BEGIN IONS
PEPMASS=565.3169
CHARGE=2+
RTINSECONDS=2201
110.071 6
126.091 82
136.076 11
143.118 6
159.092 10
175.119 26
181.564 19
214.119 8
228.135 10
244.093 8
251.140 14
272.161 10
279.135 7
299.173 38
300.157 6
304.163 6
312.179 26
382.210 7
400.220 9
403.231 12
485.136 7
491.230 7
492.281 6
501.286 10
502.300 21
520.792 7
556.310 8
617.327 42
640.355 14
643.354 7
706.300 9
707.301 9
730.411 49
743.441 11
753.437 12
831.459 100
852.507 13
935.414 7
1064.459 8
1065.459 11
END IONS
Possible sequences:
1) AGK(+42.01)TLDVVER (very strong)
Formula: C48H84N14O17
Theoretical neutral mass: 1128.6139 Da
Precursor error: +4.7 ppm
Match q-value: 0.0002
Protein's organism: Saccharomyces cerevisiae
Neutral mass: 1128.619 Da
Residues the ladder does not order: A1-G2
Assignments: 175.12 is y1, 304.16 is y2, 403.23 is y3, 502.30 is y4, 617.33 is y5, 730.41 is y6, 831.46 is y7, 501.29 is y8++, 299.17 is b3, 400.22 is b4, 492.28 is y8-H2O++, 520.79 is y9-H2O++, 382.21 is b4-H2O, 556.31 is parent-H2O++, 228.14 is internal-GK(+42.01), 272.16 is internal-K(+42.01)T, 126.09 is imm K(ac)-NH3, 143.12 is imm K(ac)

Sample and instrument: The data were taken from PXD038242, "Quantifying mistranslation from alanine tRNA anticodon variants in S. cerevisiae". The origin of the sample is Saccharomyces cerevisiae. Conditions of this sample: material: cells; medium: medium lacking leucine and uracil. The enzyme used for digestion was trypsin. Acquisition: HCD on Orbitrap Eclipse.